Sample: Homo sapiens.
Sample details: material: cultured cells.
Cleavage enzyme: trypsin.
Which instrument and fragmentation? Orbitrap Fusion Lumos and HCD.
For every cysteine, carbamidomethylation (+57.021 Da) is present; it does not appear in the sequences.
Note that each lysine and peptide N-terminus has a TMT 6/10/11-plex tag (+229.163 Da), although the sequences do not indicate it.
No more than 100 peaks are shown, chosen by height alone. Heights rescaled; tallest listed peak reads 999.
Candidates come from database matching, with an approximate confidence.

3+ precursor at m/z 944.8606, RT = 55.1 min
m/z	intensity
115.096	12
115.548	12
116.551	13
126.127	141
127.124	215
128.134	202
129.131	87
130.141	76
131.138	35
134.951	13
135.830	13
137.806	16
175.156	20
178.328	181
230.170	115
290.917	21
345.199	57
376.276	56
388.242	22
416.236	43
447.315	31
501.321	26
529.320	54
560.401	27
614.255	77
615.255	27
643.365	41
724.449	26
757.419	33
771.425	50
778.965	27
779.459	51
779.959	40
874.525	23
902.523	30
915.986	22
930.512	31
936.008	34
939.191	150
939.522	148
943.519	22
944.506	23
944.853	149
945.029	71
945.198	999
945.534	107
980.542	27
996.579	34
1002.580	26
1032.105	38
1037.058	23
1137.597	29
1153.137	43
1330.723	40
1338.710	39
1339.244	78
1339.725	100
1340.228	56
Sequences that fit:
* DALNQATSQVESKQNAELAK: very strong, 99%
Mods: only the fixed ones
Formula: C112[13C]12H209N30[15N]3O41
Explained intensity: 41%
Source protein: Ribosome-binding protein 1 (RRBP1, Q9P2E9)
Position in protein: 807-826
Measured neutral mass: 2831.560 Da
Stretches of unproven order: A6-K13, A16-E17
Peak labels:
ion	m/z
y1	376.276
y2	447.315
y3	560.401
y6	874.525
y7	1002.580
b1	345.199
b2	416.236
b3	529.320
b4	643.365
b5	771.425
b15 2+	1037.058
y10-H2O 2+	779.459
a2	388.242
a3	501.321
p-NH3 3+	939.191
cleaved tag	230.170
tag reporter	126.127
tag reporter	127.124
tag reporter	128.134
tag reporter	129.131
tag reporter	130.141
tag reporter	131.138
y10-H2O 2+ isotope	779.959
p-NH3 3+ isotope	939.522